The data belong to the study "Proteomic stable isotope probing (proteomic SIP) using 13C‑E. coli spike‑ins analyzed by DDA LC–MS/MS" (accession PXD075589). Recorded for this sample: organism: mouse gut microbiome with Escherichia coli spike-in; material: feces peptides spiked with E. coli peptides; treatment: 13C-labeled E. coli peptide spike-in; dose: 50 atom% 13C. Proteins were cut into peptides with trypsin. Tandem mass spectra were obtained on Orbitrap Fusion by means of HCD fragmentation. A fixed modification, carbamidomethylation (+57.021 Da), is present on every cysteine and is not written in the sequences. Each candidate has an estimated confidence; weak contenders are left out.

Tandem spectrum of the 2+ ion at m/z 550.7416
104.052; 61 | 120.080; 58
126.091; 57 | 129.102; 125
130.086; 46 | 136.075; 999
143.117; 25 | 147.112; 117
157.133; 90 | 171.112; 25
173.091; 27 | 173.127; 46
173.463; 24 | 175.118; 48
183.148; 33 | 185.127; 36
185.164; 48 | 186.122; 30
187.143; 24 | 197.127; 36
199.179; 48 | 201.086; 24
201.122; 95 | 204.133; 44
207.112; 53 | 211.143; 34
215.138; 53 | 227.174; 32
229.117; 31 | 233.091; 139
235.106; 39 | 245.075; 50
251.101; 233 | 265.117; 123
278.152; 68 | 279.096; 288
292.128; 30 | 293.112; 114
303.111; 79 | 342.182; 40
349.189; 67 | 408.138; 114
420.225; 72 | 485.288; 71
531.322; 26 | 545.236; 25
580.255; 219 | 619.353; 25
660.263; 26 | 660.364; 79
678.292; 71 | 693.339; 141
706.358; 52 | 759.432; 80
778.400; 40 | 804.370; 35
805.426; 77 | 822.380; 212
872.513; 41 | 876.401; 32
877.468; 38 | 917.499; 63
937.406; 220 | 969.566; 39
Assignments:
147.112,y1
278.152,y2
349.189,y3
420.225,y4
580.255,y5
693.339,y6
822.380,y7
937.406,y8
279.096,b2
408.138,b3
129.102,y1-H2O
130.086,y1-NH3
804.370,y7-H2O
251.101,a2
245.075,internal DE
303.111,internal CAA
104.052,immonium M
136.075,immonium Y
Likeliest peptide: YDEICAAMK
Est. probability: 99%
Molecular formula: C46H73N11O16S2; Calculated monoisotopic mass: 1099.4678 Da; Mass error: +0.8 ppm; Intensity explained: 58%; Measured neutral mass: 1099.469 Da; Cleavage: one end was not made by the enzyme